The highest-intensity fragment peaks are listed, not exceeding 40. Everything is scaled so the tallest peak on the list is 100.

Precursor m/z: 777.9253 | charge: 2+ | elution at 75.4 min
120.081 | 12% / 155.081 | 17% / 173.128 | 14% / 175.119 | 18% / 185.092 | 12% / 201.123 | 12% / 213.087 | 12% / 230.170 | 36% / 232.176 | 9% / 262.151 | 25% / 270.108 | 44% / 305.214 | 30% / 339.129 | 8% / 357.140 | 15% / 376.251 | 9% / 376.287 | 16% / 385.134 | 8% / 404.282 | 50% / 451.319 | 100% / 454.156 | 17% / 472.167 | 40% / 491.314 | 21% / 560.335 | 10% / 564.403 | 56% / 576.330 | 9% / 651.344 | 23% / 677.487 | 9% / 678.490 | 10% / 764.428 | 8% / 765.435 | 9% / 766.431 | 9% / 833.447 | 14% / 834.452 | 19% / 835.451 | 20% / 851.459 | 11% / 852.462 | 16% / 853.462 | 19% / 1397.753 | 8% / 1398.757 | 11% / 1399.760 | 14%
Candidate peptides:
#1 [TMTpro]-AAELTNLFESR [90%]
Modifications: a TMTpro tag on the N-terminus
Theoretical neutral mass: 1553.8374 Da
Precursor mass error: -0.9 ppm
Matched intensity: 16%
Bonds covered: 5 of 10
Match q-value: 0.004
Neutral mass: 1553.836 Da
Stretches of unproven order: A2-E3, L4-N6, L7-E9
Peak identities:
- y_1, 175.119
- y_2, 262.151
- y_5, 651.344
- b_1, 376.251
- b_3, 576.330
- immonium F, 120.081
- intact tag, 305.214

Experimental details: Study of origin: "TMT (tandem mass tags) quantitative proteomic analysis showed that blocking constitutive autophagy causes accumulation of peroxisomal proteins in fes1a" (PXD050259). Biological source: Arabidopsis thaliana. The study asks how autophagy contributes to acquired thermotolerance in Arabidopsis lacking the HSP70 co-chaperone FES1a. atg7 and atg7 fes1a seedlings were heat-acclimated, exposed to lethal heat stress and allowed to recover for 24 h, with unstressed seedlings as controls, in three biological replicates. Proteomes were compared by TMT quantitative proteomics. Protein cleavage by trypsin. Recorded with HCD fragmentation (instrument: Q Exactive HF).